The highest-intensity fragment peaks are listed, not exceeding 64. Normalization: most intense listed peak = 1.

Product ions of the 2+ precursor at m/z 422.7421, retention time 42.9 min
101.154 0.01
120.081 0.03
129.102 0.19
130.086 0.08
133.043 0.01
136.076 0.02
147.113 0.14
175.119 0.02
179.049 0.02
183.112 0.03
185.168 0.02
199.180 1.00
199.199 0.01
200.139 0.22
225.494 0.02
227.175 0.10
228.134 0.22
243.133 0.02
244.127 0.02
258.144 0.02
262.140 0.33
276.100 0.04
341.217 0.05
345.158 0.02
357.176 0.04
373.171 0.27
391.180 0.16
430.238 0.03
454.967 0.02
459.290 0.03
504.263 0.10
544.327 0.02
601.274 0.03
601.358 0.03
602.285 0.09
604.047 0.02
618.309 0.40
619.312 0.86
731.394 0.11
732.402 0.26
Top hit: LINIEDK (confidence 0.99)
PTMs: none
Chemical formula: C37H65N9O13
Precursor mass error: -0.6 ppm
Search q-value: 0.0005
Protein: Dynein heavy chain at 16F (Dhc16F, Q9VWZ3)
Taxon: Drosophila melanogaster
Observed mass: 843.470 Da
Peaks accounted for:
- y1-H2O, 129.102
- y1-NH3, 130.086
- y1, 147.113
- a2, 199.180
- int(IN-CO), 200.139
- b2, 227.175
- int(IN), 228.134
- int(IE), 243.133
- y2-H2O, 244.127
- y2, 262.140
- b3, 341.217
- int(NIE), 357.176
- y3-H2O, 373.171
- y3, 391.180
- y4, 504.263
- y5, 618.309
- y6, 731.394

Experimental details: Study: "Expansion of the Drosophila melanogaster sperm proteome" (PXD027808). Species: Drosophila melanogaster. Experimental condition: strain: w1118; material: sperm from seminal vesicles; time: 7 days old; medium: cornmeal medium. Digestion was done with trypsin. Spectra were acquired on Q Exactive.